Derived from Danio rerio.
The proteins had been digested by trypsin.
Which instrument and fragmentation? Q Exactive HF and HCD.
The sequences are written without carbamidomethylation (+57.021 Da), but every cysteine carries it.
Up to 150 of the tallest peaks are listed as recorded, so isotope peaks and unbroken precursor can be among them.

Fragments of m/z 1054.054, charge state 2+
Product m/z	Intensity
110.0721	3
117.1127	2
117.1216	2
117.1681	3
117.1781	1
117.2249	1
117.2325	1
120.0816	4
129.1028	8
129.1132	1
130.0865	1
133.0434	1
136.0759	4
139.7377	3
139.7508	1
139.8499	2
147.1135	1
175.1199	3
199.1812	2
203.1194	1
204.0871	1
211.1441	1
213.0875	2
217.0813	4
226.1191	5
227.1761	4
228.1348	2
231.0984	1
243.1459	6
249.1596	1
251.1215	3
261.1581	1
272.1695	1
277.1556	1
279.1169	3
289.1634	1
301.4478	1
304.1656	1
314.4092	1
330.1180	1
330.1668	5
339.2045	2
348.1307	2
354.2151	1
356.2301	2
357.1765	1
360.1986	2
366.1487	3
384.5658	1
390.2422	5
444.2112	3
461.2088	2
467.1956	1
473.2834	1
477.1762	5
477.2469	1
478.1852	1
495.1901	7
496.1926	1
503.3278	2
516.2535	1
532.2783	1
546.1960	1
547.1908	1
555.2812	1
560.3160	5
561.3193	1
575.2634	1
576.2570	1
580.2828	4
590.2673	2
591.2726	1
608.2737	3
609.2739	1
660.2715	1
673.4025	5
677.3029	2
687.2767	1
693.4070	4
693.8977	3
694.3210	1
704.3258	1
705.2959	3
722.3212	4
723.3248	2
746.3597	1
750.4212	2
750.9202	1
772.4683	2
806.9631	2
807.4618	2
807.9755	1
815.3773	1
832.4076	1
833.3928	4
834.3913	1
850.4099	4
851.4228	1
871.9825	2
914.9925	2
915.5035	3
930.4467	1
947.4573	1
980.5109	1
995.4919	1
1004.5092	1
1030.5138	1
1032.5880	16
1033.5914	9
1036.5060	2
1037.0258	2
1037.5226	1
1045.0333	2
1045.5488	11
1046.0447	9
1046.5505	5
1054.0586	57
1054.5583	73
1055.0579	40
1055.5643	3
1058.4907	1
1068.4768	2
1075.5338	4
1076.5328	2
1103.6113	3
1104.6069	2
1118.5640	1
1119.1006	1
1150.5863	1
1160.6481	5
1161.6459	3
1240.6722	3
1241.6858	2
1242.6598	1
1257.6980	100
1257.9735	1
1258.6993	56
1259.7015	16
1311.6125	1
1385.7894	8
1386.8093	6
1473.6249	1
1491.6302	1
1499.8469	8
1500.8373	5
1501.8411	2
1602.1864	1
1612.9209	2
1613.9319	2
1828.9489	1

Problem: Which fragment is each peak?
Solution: 120.0816 [Imm-F] | 129.1132 [Imm-R] | 136.0759 [Imm-Y] | 175.1199 [y1] | 217.0813 [int SE] | 226.1191 [int PGA] | 228.1348 [int LN] | 243.1459 [int NK] | 251.1215 [a2] | 279.1169 [b2] | 289.1634 [y2] | 330.1668 [int SEL] | 348.1307 [b3-H2O] | 354.2151 [int KPGA] | 356.2301 [int LNK] | 357.1765 [int ELN] | 360.1986 [y3] | 366.1487 [b3] | 444.2112 [int SELN] | 461.2088 [int MSEL] | 467.1956 [a4] | 473.2834 [y4] | 477.1762 [b4-H2O] | 495.1901 [b4] | 496.1926 [b4 isotope] | 560.3160 [y5] | 561.3193 [y5 isotope] | 580.2828 [a5] | 590.2673 [b5-H2O] | 591.2726 [b5-H2O isotope] | 608.2737 [b5] | 609.2739 [b5 isotope] | 673.4025 [y6] | 693.4070 [y13 2+] | 694.3210 [a6] | 705.2959 [b6-NH3] | 722.3212 [b6] | 723.3248 [b6 isotope] | 750.4212 [y14 2+] | 750.9202 [y14 2+ isotope] | 772.4683 [y7] | 806.9631 [y15 2+] | 807.4618 [y15 2+ isotope] | 832.4076 [b7-H2O] | 833.3928 [b7-NH3] | 834.3913 [b7-NH3 isotope] | 850.4099 [b7] | 914.9925 [y17 2+] | 930.4467 [b8-NH3] | 947.4573 [b8] | 980.5109 [y18 2+] | 1032.5880 [y9] | 1033.5914 [y9 isotope] | 1045.0333 [prec-H2O 2+] | 1045.5488 [prec-NH3 2+] | 1046.0447 [prec-NH3 2+ isotope] | 1046.5505 [prec-NH3 2+ 2nd isotope] | 1054.0586 [prec 2+] | 1054.5583 [prec 2+ isotope] | 1055.0579 [prec 2+ 2nd isotope] | 1055.5643 [prec 2+ 3rd isotope] | 1058.4907 [b10-NH3] | 1075.5338 [b10] | 1076.5328 [b10 isotope] | 1103.6113 [y10] | 1104.6069 [y10 isotope] | 1160.6481 [y11] | 1161.6459 [y11 isotope] | 1240.6722 [y12-NH3] | 1241.6858 [y12-NH3 isotope] | 1257.6980 [y12] | 1258.6993 [y12 isotope] | 1259.7015 [y12 2nd isotope] | 1385.7894 [y13] | 1499.8469 [y14] | 1500.8373 [y14 isotope] | 1501.8411 [y14 2nd isotope] | 1612.9209 [y15] | 1613.9319 [y15 isotope]

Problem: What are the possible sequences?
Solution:
* FMSELNKPGAPYVLSLANR [very high]

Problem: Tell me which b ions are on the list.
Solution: b2, b3, b4, b5, b6, b7, b8 and b10.

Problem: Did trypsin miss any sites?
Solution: Missed cleavages: none.